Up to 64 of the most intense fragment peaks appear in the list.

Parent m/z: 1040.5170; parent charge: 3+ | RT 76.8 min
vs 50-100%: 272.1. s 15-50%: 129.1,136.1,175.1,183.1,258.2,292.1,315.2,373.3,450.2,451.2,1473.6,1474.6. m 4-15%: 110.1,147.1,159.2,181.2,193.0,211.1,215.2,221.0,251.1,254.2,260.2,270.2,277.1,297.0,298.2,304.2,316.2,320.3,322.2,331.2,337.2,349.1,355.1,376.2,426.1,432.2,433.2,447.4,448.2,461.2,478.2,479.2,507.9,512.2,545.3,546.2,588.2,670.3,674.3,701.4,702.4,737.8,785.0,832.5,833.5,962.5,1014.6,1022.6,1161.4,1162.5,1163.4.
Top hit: unassigned
Observed mass: 3118.529 Da

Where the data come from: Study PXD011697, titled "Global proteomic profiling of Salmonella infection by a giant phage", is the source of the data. Source organism: Salmonella phage SPN3US. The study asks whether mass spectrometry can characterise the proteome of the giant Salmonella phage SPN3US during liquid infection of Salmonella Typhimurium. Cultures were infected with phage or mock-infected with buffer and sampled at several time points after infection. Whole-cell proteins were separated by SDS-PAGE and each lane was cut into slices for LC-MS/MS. Sample details: material: cells; medium: M9CA medium with glucose. Cleaved with trypsin. Note that the instrument was Orbitrap Fusion Lumos. Fragments were measured at unit resolution, so match them within 0.5 m/z.